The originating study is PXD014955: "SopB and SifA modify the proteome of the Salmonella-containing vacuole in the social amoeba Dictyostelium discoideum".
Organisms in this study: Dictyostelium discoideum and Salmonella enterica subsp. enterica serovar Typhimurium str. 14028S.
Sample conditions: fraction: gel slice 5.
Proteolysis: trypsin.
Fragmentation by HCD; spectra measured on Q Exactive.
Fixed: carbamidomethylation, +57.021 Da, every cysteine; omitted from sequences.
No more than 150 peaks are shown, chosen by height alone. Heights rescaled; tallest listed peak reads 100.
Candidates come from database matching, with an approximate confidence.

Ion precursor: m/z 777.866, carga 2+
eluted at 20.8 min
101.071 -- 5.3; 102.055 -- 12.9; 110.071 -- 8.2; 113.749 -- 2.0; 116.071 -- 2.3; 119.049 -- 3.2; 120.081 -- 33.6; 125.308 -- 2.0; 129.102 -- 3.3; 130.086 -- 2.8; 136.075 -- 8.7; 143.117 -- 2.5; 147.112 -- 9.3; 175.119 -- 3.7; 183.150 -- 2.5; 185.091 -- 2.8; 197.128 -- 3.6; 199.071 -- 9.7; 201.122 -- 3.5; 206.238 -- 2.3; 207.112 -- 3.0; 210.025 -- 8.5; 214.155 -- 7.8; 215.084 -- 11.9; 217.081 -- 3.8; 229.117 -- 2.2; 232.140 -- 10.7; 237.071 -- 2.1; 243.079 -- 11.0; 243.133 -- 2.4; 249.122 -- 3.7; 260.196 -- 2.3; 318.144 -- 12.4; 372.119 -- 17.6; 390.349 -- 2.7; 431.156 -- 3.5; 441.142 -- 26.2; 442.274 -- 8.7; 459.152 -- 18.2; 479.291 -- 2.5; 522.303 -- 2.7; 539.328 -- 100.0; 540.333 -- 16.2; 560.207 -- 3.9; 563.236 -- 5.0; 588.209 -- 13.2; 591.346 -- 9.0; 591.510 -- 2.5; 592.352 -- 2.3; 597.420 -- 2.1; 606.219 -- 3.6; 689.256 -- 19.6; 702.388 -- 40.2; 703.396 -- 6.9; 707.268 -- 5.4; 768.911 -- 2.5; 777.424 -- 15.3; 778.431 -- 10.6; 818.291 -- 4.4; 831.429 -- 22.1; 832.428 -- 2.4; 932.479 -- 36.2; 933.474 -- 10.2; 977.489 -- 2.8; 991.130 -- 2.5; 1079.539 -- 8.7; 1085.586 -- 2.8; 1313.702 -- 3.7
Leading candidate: CVESFTEYPPLGR, probability 0.99
Monoisotopic mass: 1553.7184 Da
Matched intensity: 54%
Backbone bonds with an ion: 8 of 12
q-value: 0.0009
Observed mass: 1553.717 Da
Stretches of unproven order: C1-S4, P10-L11
Explained peaks:
539.328  y5
702.388  y6
932.479  y8
120.081  immonium F
831.429  y7
540.333  y5+i
102.055  immonium E
232.140  y2
933.474  y8+i
199.071  int. ES-H2O
136.075  immonium Y
442.274  y4
1079.539  y9
703.396  y6+i
217.081  int. ES
175.119  y1
249.122  int. FT
201.122  int. VE-CO
522.303  y5-NH3
832.428  y7+i
229.117  int. VE